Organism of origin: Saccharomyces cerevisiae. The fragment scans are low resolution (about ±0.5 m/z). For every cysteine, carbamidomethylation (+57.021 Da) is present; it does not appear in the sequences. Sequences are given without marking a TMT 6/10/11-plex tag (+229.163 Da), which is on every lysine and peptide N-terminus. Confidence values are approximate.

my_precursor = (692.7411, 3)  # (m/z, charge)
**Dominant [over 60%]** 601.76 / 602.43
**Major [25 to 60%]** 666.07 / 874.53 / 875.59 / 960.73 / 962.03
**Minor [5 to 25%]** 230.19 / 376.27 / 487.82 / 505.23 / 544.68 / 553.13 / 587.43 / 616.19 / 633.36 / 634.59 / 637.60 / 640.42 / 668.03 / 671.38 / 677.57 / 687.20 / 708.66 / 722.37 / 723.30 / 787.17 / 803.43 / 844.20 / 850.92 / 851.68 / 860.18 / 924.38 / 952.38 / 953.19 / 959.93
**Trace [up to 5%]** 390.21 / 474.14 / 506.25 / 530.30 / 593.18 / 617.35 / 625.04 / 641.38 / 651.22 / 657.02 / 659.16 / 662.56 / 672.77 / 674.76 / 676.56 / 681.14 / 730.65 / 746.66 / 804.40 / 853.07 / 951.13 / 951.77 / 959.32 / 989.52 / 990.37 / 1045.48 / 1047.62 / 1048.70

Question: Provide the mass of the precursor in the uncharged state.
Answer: Neutral mass = 3 × (m/z − 1.00728) = 2075.201 Da.

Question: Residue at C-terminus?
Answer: K, that is, lysine.

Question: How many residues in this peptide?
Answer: Number of residues: 12.

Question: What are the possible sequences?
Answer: {"CLNKLDAGIQEK": "firm, 99%"}

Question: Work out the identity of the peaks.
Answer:
601.76	b6++
874.53	y6+
875.59	y6+ iso1
666.07	b8++
633.36	y3+
637.60	b7++
376.27	y1+
844.20	y11++
722.37	b9++
544.68	b5++
487.82	b4++
803.43	y5+
505.23	y2+
850.92	b11++
989.52	y7+
390.21	b1+
804.40	y5+ iso1
730.65	y9++

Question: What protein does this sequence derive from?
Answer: PAN2-PAN3 deadenylation complex subunit PAN3 (PAN3, P36102), residues 636 to 647.

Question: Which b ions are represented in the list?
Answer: b1, b4, b5, b6, b7, b8, b9 and b11.